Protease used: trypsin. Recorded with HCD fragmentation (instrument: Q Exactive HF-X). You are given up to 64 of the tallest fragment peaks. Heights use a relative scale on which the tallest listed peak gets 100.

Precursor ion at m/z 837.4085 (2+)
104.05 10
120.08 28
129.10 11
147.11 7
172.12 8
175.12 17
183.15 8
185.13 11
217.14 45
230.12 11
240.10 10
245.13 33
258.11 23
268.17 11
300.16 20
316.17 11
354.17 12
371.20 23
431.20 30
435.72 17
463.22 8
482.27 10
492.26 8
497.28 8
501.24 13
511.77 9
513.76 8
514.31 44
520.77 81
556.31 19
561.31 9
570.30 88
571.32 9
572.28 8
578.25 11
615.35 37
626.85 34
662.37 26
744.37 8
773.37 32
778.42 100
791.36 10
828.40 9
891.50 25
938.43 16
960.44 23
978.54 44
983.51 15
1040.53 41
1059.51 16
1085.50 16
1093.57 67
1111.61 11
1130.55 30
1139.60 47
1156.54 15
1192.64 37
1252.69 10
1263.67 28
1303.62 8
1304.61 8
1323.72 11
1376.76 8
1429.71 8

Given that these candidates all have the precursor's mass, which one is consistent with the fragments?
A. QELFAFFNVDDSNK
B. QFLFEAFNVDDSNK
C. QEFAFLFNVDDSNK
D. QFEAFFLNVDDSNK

The peptide is QELFAFFNVDDSNK (A). In terms of matched b and y ions, the counts are 11 for A, 6 for B, 7 for C and 5 for D.

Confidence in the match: almost certain
Assigned peaks: 120.08 = imm(F); 129.10 = y1-H2O+; 147.11 = y1+; 230.12 = a2+; 240.10 = b2-H2O+; 258.11 = b2+; 354.17 = b3-NH3+; 371.20 = b3+; 463.22 = y4+; 501.24 = b4-NH3+; 572.28 = b5-NH3+; 578.25 = y5+; 773.37 = y13++; 791.36 = y7+; 828.40 = precursor-H2O++; 938.43 = y8+; 1085.50 = y9+; 1156.54 = y10+; 1303.62 = y11+
Probably co-isolated: MLADIAVTDFDTFSK/2 at m/z 837.42, with 245.13 = b2+; 316.17 = b3+; 431.20 = b4+; 482.27 = y4+; 744.37 = y6+; 960.44 = y8+; 1059.51 = y9+; 1130.55 = y10+; 1429.71 = y13+